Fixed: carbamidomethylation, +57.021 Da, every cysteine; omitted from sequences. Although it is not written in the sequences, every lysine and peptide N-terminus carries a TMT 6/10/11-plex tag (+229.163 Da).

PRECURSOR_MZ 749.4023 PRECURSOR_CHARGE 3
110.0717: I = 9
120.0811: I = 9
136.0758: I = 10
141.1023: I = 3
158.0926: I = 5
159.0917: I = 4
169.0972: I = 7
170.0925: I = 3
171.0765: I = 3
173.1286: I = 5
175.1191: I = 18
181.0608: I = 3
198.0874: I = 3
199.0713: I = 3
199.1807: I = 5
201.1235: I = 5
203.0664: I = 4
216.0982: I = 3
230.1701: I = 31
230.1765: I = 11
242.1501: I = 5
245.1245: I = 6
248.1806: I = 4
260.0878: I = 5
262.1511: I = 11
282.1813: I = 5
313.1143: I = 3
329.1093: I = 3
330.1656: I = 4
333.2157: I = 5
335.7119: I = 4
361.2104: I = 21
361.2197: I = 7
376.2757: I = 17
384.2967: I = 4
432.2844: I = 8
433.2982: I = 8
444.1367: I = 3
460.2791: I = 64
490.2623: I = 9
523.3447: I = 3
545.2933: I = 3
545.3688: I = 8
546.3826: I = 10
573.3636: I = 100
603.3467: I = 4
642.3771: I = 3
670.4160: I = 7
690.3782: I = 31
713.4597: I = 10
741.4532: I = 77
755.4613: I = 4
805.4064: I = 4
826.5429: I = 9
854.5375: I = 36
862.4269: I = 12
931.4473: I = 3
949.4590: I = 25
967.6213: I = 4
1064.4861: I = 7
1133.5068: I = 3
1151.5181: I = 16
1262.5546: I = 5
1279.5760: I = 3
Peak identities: 175.1191 -> y1 +R, 262.1511 -> y2 +S, 361.2197 -> y3 +V, 490.2623 -> y4 +E, 603.3467 -> y5 +I, 690.3782 -> y6 +S, 805.4064 -> y7 +D, 862.4269 -> y8 +G, 949.4590 -> y9 +S, 1064.4861 -> y10 +D, 1151.5181 -> y11 +S, 1279.5760 -> y12 +Q, 361.2104 -> b1 +M, 460.2791 -> b2 +V, 573.3636 -> b3 +I, 670.4160 -> b4 +P, 741.4532 -> b5 +A, 854.5375 -> b6 +L, 967.6213 -> b7 +I, 158.0926 -> y1-NH3, 245.1245 -> y2-NH3, 931.4473 -> y9-H2O, 1133.5068 -> y11-H2O, 1262.5546 -> y12-NH3, 333.2157 -> a1, 432.2844 -> a2, 545.3688 -> a3, 713.4597 -> a5, 826.5429 -> a6, 141.1023 -> int PA-CO, 169.0972 -> int PA, 173.1286 -> int SI-CO, 198.0874 -> int QS-H2O, 201.1235 -> int SI, 203.0664 -> int SD, 216.0982 -> int QS, 242.1501 -> int IQ, 260.0878 -> int DSG, 282.1813 -> int IPA, 330.1656 -> int SIE, 230.1701 -> tag ion
Rank 1: MVIPALIQSDSGDSIEVSR
Reliability: 99%
Molecular formula: C93[13C]4H165N24[15N]O33S
Calculated monoisotopic mass: 2245.1827 Da
Bonds covered: 18 of 18
Protein match: HEAT repeat-containing protein 1 (HEATR1, Q9H583)
Organism: Homo sapiens
Precursor neutral mass: 2245.185 Da
Order not shown by the fragments: none

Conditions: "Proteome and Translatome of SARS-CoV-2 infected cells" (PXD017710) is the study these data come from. The sample is from Homo sapiens. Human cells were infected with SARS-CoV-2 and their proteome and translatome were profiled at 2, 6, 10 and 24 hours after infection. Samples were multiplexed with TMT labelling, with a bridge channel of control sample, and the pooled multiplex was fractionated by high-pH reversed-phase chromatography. Experimental condition: run type: fraction series; material: cells; fraction: 5. Protease used: trypsin. Precursors were fragmented using HCD; instrument: Q Exactive HF.